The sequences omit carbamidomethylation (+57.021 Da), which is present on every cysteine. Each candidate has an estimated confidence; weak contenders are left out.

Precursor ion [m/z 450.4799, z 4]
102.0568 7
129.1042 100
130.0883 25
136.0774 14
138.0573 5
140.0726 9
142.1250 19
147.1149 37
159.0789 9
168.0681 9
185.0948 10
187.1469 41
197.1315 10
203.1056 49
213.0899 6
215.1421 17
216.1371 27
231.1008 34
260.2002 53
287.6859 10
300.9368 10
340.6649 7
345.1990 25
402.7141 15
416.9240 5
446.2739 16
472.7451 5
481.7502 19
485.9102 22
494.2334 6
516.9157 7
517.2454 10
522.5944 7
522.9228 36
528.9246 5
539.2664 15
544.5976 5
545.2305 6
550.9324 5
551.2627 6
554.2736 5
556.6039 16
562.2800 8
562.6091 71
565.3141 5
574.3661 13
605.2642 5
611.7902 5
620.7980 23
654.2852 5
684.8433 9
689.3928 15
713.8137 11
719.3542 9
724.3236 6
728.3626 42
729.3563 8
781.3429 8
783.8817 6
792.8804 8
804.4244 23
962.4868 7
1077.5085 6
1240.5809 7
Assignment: ITESKYDGTN[Deamidated]DKGELK
Confidence in the match: very strong
Elemental formula: C76H123N19O31
Calculated mass: 1797.8632 Da
Share of listed intensity explained: 76%
Backbone bonds with an ion: 12 of 15
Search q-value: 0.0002
Annotation: 102.0568 = imm(E) | 129.1042 = y1-H2O | 130.0883 = y1-NH3 | 136.0774 = imm(Y) | 147.1149 = y1 | 159.0789 = int GT | 187.1469 = a2 | 197.1315 = b2-H2O | 203.1056 = int TE-CO | 213.0899 = int TE-H2O | 215.1421 = b2 | 216.1371 = int SK | 231.1008 = int TE | 260.2002 = y2 | 287.6859 = y5++ | 345.1990 = y6++ | 402.7141 = y7++ | 472.7451 = y9-H2O++ | 481.7502 = y9++ | 485.9102 = y13+++ | 494.2334 = int SKYD | 528.9246 = y14+++ | 539.2664 = y10++ | 562.6091 = y15+++ | 574.3661 = y5 | 611.7902 = y11-H2O++ | 620.7980 = y11++ | 684.8433 = y12++ | 689.3928 = y6 | 719.3542 = y13-H2O++ | 728.3626 = y13++ | 783.8817 = y14-H2O++ | 792.8804 = y14++ | 804.4244 = y7 | 962.4868 = y9 | 1077.5085 = y10 | 1240.5809 = y11

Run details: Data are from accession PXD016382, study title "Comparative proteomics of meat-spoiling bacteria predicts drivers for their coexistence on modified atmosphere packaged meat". Recorded for this sample: material: bacterial cells; medium: meat simulation medium; time: exponential growth phase. The peptides result from digestion with trypsin. Data were collected with HCD fragmentation on Q Exactive HF-X.